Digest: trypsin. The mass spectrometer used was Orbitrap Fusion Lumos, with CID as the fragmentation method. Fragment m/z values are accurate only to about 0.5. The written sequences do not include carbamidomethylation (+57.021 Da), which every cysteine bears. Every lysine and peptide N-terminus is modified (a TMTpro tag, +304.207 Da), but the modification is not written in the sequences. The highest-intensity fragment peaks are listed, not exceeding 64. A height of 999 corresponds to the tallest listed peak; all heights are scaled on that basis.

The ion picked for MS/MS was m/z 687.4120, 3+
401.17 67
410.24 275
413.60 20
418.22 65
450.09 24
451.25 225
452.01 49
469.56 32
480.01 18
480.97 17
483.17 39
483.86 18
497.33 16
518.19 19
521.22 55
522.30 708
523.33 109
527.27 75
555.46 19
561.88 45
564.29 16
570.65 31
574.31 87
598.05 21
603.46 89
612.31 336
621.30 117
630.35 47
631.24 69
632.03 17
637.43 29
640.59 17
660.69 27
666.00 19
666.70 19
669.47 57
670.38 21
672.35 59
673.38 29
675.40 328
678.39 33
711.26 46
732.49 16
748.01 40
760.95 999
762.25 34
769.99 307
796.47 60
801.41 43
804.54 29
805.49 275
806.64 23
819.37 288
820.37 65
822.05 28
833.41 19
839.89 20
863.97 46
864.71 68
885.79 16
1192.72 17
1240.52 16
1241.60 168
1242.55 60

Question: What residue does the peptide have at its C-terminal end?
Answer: Lysine [K].

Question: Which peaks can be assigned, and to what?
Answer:
- 451.25: y1+
- 522.30: y2+
- 621.30: y3+
- 819.37: y5+
- 410.24: y5++
- 822.05: y14++
- 418.22: b1+
- 574.31: b3+
- 631.24: b4+
- 527.27: b8++
- 1241.60: b10+
- 769.99: b13++
- 805.49: b14++
- 801.41: y5-H2O+
- 612.31: b10-H2O++
- 760.95: b13-H2O++
- 796.47: b14-H2O++
- 603.46: y3-H2O+ or a4+
- 523.33: y2+ isotope
- 820.37: y5+ isotope
- 1242.55: b10+ isotope

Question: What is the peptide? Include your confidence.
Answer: IGVGPPLDSTPTVAK - secure

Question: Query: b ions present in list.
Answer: b1, b3, b4, b8, b10, b13 and b14.